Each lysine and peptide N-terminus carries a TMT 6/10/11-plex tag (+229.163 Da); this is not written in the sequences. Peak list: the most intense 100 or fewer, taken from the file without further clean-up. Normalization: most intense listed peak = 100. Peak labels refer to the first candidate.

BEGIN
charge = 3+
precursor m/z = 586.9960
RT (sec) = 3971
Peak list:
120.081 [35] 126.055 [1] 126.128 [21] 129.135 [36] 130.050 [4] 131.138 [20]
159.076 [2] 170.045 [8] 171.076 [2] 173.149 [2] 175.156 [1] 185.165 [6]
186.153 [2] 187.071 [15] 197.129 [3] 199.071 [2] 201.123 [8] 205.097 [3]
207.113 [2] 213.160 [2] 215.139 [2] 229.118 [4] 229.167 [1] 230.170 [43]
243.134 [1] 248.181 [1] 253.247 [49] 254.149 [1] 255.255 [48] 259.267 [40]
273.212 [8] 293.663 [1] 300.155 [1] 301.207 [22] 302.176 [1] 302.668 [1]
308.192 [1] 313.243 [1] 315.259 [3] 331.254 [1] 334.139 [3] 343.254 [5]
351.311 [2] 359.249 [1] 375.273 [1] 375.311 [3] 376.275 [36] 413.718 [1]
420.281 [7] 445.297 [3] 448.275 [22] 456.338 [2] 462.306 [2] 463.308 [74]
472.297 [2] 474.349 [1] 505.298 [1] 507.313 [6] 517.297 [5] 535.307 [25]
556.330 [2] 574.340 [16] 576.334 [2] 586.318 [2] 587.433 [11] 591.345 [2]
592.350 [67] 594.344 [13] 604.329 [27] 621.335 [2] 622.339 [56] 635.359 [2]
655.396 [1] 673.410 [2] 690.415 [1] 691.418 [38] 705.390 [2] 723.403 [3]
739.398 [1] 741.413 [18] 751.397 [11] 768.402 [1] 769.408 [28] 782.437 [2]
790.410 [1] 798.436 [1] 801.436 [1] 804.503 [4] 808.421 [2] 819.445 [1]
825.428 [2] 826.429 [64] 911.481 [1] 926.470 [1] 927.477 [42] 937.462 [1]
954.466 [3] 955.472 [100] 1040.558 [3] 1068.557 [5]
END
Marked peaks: {"376.275": "y1 +K", "463.308": "y2 +S", "592.350": "y3 +E", "691.418": "y4 +V", "804.503": "y5 +I", "301.207": "b1 +A", "448.275": "b2 +F", "535.307": "b3 +S", "622.339": "b4 +S", "769.408": "b5 +F", "826.429": "b6 +G", "955.472": "b7 +E", "1068.557": "b8 +I", "359.249": "y1-NH3", "445.297": "y2-H2O", "574.340": "y3-H2O", "673.410": "y4-H2O", "517.297": "b3-H2O", "604.329": "b4-H2O", "751.397": "b5-H2O", "808.421": "b6-H2O", "937.462": "b7-H2O", "273.212": "a1", "420.281": "a2", "507.313": "a3", "594.344": "a4", "741.413": "a5", "798.436": "a6", "927.477": "a7", "1040.558": "a8", "159.076": "int GE-CO", "185.165": "int IV-CO", "187.071": "int GE", "201.123": "int VE-CO", "205.097": "int FG", "213.160": "int IV", "215.139": "int EI-CO", "229.118": "int VE", "243.134": "int EI", "300.155": "int GEI", "334.139": "int FGE", "120.081": "immonium F", "230.170": "cleaved tag", "126.128": "reporter", "129.135": "reporter", "131.138": "reporter"}
Peptide: AFSSFGEIVESK
How sure: firm, 99%
Mods: only the fixed ones
Bonds covered: 11 of 11
Taxon: Pisum sativum
Measured neutral mass: 1757.966 Da
Order taken from the database: none

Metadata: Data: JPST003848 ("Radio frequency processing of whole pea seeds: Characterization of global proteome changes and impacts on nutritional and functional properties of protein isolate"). Biological source: Lathyrus oleraceus subsp. oleraceus. Experimental condition: material: seed protein isolate. The enzyme used for digestion was trypsin. The spectra were recorded on Q Exactive.